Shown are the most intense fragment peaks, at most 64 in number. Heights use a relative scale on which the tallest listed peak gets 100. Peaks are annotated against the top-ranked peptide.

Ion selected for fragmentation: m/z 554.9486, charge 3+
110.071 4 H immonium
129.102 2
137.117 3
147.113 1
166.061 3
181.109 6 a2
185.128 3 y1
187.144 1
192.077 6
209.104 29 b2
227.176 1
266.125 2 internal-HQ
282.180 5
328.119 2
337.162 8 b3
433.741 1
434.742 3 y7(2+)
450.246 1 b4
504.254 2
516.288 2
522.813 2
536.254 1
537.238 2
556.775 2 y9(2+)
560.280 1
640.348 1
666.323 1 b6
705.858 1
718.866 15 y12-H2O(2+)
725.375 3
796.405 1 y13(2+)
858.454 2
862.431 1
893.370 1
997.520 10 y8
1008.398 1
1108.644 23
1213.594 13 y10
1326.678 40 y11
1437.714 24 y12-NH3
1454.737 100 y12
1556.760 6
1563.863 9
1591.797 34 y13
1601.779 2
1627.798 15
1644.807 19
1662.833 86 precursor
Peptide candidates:
1) AHQITDESLESTR[+10.0083]R[+10.0083] [99%]
Modified residues: a heavy SILAC label on R13 and a heavy SILAC label on R14; Molecular formula: C54[13C]12H111N15[15N]8O26; Calculated mass: 1661.8236 Da; Error: +0.2 ppm; Matched intensity: 76%; Bonds covered: 8 of 13; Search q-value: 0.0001; Organism: Homo sapiens; Residues whose order the peaks leave open: S8-R13

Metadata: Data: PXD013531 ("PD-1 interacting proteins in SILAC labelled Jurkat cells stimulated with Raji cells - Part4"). Sample organism: Homo sapiens. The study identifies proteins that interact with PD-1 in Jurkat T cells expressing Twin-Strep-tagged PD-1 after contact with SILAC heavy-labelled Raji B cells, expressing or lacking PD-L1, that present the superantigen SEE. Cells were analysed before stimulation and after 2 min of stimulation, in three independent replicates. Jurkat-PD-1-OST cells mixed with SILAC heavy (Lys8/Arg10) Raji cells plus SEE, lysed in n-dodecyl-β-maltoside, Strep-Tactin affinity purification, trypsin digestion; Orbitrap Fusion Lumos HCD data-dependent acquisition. Protease: trypsin. The instrument was Orbitrap Fusion Lumos. Peaks come from MaxQuant's processed lists, in which most multiply charged fragments are given as 1+.